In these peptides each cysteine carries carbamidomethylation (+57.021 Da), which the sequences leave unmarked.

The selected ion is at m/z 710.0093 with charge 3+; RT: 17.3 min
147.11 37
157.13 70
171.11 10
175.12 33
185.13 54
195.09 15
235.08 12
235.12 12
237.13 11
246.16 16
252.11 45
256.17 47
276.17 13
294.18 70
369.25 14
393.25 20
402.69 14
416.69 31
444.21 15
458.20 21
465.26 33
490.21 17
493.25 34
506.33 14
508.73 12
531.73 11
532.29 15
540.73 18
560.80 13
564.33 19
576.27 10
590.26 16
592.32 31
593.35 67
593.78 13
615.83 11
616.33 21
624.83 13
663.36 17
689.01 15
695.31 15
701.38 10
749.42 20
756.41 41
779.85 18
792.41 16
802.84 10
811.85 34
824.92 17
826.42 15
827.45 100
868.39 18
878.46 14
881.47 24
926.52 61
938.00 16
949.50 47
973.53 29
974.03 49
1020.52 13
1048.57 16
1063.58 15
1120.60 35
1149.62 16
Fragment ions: 147.11 is y_1; 235.08 is b_2-NH3; 252.11 is b_2; 276.17 is y_2-H2O; 294.18 is y_2; 393.25 is y_3; 416.69 is b_7^2; 444.21 is KDAE internal; 490.21 is b_8^2; 506.33 is y_4; 531.73 is b_9-H2O^2; 540.73 is b_9^2; 590.26 is b_10^2; 695.31 is b_6; 749.42 is y_7; 802.84 is b_15-H2O^2; 811.85 is b_15^2; 868.39 is b_16^2; 878.46 is y_8; 949.50 is y_9; 1048.57 is y_10; 1149.62 is y_11
Best hit: HNKDAEHM(+15.99)TVAEGGEIVFK (0.99)
Chemical formula: C91H142N26O31S
Theoretical neutral mass: 2127.0055 Da
Error: +0.3 ppm
Intensity explained: 32%
Bond coverage: 12 of 18
Measured neutral mass: 2127.006 Da
Residues the ladder does not order: H1-N2, K3-E6, G13-E15

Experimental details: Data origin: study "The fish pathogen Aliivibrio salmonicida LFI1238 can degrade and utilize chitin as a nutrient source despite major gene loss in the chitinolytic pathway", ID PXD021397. The sample under study is from Aliivibrio salmonicida LFI1238. Recorded for this sample: strain: LFI1238; medium: minimal medium with 1% beta-chitin as sole carbon source; time: mid-exponential phase. Digestion enzyme: trypsin. The peptide ions were fragmented by HCD; the mass spectrometer was Q Exactive.